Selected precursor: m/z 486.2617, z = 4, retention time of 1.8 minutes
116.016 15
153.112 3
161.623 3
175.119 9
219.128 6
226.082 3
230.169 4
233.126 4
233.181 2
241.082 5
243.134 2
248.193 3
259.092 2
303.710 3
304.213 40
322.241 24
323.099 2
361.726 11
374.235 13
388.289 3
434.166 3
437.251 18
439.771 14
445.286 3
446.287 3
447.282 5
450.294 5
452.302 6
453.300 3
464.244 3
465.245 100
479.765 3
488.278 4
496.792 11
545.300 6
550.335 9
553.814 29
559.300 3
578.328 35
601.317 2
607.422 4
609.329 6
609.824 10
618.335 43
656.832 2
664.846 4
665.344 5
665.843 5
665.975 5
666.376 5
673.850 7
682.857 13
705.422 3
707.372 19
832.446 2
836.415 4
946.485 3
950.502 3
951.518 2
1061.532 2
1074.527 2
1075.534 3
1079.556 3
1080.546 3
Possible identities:
1. (tmtpro)-C(cam)LEENNGVDK(tmtpro)R [0.80]
2. (tmtpro)-C(cam)IEENNGVDK(tmtpro)R [0.20]
Leucine and isoleucine cannot be told apart here.
Neutral mass: 1941.018 Da
Matched peaks, taking the likeliest candidate: 175.119 y(1), 241.082 int(EE-H2O), 243.134 int(LE), 259.092 int(EE), 304.213 y(2)++, 361.726 y(3)++, 437.251 a(1), 439.771 y(5)++, 465.245 b(1), 488.278 y(6)-NH3++, 496.792 y(6)++, 545.300 y(7)-NH3++, 550.335 a(2), 553.814 y(7)++, 578.328 b(2), 607.422 y(2), 609.329 y(8)-H2O++, 609.824 y(8)-NH3++, 618.335 y(8)++, 673.850 y(9)-H2O++, 682.857 y(9)++, 705.422 y(3)-NH3, 707.372 b(3), 836.415 b(4)

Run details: Organism of origin: Homo sapiens. Experimental condition: run type: fraction series; material: spinal cord tissue; extract: high-pH reversed-phase peptide fraction; fraction: 62. Protease for the digest: trypsin. Fragmentation: HCD; instrument: Orbitrap Astral.